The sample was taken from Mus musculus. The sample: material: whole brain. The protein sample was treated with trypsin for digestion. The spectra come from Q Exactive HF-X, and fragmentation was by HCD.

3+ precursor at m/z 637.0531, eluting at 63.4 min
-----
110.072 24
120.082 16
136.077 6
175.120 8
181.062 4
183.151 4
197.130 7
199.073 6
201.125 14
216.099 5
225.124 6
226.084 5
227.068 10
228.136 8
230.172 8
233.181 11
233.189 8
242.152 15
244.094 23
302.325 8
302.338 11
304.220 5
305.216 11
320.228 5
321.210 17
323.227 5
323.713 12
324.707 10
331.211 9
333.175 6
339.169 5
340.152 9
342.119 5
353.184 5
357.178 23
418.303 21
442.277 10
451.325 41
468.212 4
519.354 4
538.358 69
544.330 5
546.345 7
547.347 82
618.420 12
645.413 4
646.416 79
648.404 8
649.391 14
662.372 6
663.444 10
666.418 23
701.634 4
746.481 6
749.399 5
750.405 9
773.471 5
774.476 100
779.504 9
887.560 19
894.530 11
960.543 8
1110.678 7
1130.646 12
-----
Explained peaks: y1+ +K[TMTpro] at 451.325, y2+ +S at 538.358, y3+ +Q at 666.418, y4+ +L at 779.504, y5+ +D at 894.530, b1+ +[TMTpro]-L at 418.303, b2+ +E at 547.347, b3+ +V at 646.416, b4+ +Q at 774.476, b5+ +L at 887.560, b7+ +QD at 1130.646, y3-H2O+ at 648.404, y3-NH3+ at 649.391, y3-H2O++ at 324.707, a2+ at 519.354, a3+ at 618.420, a4+ at 746.481, internal QS at 216.099, internal VQ at 228.136, internal QL at 242.152, internal QD at 244.094, internal EVQ-H2O at 339.169, internal EVQ at 357.178, cleaved tag at 305.216
Match: [TMTpro]-LEVQLQDLQSK[TMTpro] (99%)
Calculated mass: 1908.1177 Da
Backbone bonds with an ion: 10 of 10
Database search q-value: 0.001
Protein: Myosin-11 (Myh11, O08638)
Location: 1257-1267
Species: Mus musculus
Observed mass: 1908.137 Da